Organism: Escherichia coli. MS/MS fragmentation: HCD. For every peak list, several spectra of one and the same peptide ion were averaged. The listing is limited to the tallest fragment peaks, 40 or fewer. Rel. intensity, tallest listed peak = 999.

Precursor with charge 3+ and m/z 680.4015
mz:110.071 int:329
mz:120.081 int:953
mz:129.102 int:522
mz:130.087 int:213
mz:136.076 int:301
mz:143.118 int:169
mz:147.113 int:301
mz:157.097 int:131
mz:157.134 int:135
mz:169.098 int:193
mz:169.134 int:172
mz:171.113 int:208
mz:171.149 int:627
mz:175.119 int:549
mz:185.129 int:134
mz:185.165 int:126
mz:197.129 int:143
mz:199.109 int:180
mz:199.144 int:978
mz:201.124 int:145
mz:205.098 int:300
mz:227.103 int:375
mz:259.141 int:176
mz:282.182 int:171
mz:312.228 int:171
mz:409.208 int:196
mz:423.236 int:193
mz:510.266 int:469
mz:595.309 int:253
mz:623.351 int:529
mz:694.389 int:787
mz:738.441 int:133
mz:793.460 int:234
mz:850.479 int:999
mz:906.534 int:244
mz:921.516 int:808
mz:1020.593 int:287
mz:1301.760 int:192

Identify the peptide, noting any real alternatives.
VVLPELSPALVAGVALSFTR (prob. 0.99)

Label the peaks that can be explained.
175.119 y1; 423.236 y3; 510.266 y4; 623.351 y5; 694.389 y6; 793.460 y7; 850.479 y8; 921.516 y9; 1020.593 y10; 1301.760 y13; 199.144 b2; 312.228 b3; 738.441 b7; 906.534 b9; 259.141 y2-NH3; 171.149 a2; 129.102 GV-CO internal; 143.118 VA-CO internal; 157.097 GV internal; 157.134 AL-CO internal; 169.098 PA internal; 171.113 VA internal; 185.129 AL internal; 199.109 PE-CO internal; 201.124 LS internal; 227.103 PE internal; 282.182 PAL internal; 595.309 PELSPA internal; 120.081 imm(F)

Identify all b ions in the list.
b2, b3, b7 and b9.

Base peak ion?
You are looking at y8 at m/z 850.479, which corresponds to the last 8 residues (GVALSFTR), charge 1+.